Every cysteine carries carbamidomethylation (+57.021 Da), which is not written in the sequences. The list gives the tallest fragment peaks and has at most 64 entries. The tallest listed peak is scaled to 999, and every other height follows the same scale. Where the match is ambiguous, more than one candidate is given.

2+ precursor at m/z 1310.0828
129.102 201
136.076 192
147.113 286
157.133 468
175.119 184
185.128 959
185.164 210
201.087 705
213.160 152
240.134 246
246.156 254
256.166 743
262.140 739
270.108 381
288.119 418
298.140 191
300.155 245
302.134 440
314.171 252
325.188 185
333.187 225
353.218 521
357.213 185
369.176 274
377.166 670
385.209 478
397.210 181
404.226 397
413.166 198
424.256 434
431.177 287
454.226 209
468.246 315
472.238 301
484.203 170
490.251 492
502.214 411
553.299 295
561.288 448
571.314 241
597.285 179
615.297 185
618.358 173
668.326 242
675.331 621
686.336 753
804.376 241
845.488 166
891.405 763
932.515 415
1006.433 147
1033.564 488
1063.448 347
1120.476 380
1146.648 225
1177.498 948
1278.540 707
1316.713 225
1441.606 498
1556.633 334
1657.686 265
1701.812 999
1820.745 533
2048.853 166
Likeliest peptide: ALAESVDIYTDYTGGGDSENALDDK [0.99]
Modified residues: none
Mass error: +0.1 ppm
Explained intensity: 69%
Backbone bonds with an ion: 23 of 24
Precursor neutral mass: 2618.151 Da
Identified fragments:
129.102 → y1-H2O
136.076 → Imm-Y
147.113 → y1
157.133 → a2
185.128 → b2
201.087 → int(AE)
256.166 → b3
262.140 → y2
270.108 → int(AES-H2O)
288.119 → int(AES)
300.155 → int(ALD)
302.134 → int(SVD)
314.171 → int(LAE)
357.213 → a4
377.166 → y3
385.209 → b4
431.177 → int(ESVD)
454.226 → b5-H2O
472.238 → b5
490.251 → y4
553.299 → b6-H2O
561.288 → y5
571.314 → b6
668.326 → b7-H2O
675.331 → y6
686.336 → b7
804.376 → y7
891.405 → y8
1006.433 → y9
1063.448 → y10
1120.476 → y11
1177.498 → y12
1278.540 → y13
1441.606 → y14
1556.633 → y15
1657.686 → y16
1820.745 → y17
2048.853 → y19

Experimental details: Species listed for the study: Spodoptera frugiperda and Trichoplusia ni. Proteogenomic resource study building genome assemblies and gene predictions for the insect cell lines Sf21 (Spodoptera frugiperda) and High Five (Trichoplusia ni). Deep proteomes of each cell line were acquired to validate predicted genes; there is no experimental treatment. Sample conditions: strain: Sf21; material: cells; extract: tryptic peptides, high pH reversed-phase prefractionated; method: MaxQuant Andromeda peak list, HCD FTMS. Proteins were digested with trypsin. Fragments with a clear isotope pattern were recalculated as singly charged ions.